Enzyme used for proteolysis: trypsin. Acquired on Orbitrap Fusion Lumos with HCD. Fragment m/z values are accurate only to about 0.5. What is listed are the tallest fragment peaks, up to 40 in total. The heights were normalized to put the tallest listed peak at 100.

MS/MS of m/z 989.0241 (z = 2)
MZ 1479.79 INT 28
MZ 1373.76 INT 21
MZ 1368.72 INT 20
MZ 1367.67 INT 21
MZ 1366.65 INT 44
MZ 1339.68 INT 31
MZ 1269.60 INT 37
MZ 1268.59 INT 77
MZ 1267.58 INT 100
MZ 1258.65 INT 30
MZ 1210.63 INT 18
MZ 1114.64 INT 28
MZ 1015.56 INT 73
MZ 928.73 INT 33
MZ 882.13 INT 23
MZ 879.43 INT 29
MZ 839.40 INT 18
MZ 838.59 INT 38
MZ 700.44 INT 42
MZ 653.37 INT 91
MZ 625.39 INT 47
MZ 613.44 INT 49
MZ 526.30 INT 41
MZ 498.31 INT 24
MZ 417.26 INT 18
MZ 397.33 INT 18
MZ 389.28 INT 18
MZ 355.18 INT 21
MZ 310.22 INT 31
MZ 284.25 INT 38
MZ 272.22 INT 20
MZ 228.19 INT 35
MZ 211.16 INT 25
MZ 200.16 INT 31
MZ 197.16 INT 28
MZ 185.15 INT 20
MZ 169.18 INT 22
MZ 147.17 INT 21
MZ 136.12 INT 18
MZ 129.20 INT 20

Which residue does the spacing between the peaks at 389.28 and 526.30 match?
A difference of 137.02 is observed; it matches histidine (H), residue mass 137.06.

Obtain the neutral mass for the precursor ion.
Take the m/z, subtract 1.00728, multiply what remains by 2, and you get 1976.034 Da.

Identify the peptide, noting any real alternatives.
ITSPVLVGEENNVVHNQK (confidence 0.99)

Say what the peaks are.
129.20 = y1-H2O | 147.17 = y1 | 197.16 = b2-H2O | 284.25 = b3-H2O | 389.28 = y3 | 498.31 = b5 | 526.30 = y4 | 625.39 = y5 | 838.59 = y7 or y15++ | 882.13 = y16++ | 1210.63 = y10 | 1267.58 = y11 | 1268.59 = y11 isotope | 1366.65 = y12 | 1367.67 = y12 isotope | 1479.79 = y13